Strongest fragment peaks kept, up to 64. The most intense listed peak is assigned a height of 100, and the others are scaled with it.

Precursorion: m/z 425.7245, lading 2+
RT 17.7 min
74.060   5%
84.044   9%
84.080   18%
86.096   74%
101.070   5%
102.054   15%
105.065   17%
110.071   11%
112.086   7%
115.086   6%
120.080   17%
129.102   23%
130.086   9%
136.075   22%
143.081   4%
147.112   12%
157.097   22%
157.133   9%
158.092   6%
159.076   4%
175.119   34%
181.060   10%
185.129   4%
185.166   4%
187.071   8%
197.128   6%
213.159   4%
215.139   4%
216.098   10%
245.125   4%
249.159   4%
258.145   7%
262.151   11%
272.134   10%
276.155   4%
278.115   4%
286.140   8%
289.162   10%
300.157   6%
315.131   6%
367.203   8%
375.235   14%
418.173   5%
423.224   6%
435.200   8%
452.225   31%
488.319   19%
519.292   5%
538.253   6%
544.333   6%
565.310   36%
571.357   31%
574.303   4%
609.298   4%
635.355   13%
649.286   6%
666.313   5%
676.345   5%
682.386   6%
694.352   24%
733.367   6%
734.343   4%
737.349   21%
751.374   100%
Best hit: VGEIYNR - 0.99
Formula: C37H59N11O12 | Calculated monoisotopic mass: 849.4345 Da | Error: -0.0 ppm | Share of listed intensity explained: 59% | Bond coverage: 6 of 6 | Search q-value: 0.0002 | Measured neutral mass: 849.434 Da | Residues the ladder does not order: none
Peaks accounted for:
- imm(E-H2O), 84.044
- imm(L/I), 86.096
- imm(E), 102.054
- imm(R-NH3), 112.086
- a2, 129.102
- imm(Y), 136.075
- b2, 157.097
- y1-NH3, 158.092
- internal-GE-CO, 159.076
- y1, 175.119
- internal-GE, 187.071
- a3, 258.145
- y2-NH3, 272.134
- internal-YN, 278.115
- b3, 286.140
- y2, 289.162
- internal-GEI, 300.157
- y3-NH3, 435.200
- y3, 452.225
- y4, 565.310
- y5-H2O, 676.345
- y5, 694.352
- y6-H2O, 733.367
- y6-NH3, 734.343
- y6, 751.374
Probably co-isolated: IAQDFEK (2+, m/z 425.72): y1 147.112, b2 185.129, y2 276.155, y3 423.224, y4 538.253, y5 666.313, y6 737.349

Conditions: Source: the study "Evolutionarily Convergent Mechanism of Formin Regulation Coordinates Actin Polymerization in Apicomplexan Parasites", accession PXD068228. Sample from Toxoplasma gondii ME49. Conditions of this sample: strain: ME49; extract: in-gel tryptic digest. Digestion protease: trypsin. Acquisition was done on Orbitrap Eclipse.